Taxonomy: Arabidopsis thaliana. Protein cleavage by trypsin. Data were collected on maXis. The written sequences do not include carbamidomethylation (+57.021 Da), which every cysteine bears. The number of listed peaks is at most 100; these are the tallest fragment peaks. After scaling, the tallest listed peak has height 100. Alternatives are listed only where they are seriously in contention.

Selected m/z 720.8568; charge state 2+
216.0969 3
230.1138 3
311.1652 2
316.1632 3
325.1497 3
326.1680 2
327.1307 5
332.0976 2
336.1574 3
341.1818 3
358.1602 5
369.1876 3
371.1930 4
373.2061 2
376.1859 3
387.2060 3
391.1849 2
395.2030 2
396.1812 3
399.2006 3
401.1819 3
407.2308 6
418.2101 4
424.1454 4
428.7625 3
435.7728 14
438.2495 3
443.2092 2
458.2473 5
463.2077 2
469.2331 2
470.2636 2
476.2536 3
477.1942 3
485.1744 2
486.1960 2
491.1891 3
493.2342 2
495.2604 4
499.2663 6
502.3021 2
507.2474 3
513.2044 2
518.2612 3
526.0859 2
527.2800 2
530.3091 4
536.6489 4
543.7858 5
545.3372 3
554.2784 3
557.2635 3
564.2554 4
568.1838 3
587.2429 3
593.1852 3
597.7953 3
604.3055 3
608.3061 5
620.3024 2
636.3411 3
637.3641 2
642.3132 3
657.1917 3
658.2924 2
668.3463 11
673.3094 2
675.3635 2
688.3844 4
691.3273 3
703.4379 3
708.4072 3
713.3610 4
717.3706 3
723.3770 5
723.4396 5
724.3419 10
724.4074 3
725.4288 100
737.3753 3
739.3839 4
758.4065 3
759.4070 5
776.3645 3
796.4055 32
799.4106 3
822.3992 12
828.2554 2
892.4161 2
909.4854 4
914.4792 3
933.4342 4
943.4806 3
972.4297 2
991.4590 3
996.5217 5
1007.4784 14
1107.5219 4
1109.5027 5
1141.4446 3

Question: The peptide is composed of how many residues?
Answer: 13 residues long.

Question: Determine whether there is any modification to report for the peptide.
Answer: No modifications to list.

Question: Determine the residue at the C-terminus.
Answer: Arginine, symbol R.

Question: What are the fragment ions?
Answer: y5 (668.3463) | y6 (739.3839) | y7 (796.4055) | y8 (909.4854) | y9 (996.5217) | b3 (358.1602) | y3-NH3 (401.1819) | y11-H2O^2 (597.7953) | b9-H2O (892.4161)

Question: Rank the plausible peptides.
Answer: LDESSLGAHLNER
Confidence in the match: confident, 99%
Next best: nothing close
Apparently also in the isolation window: VSFTGQGETQLM(+15.99)K (2+), giving y3 (407.2308) | b6 (620.3024) | y5 (636.3411) | y7 (822.3992) | y9 (1007.4784)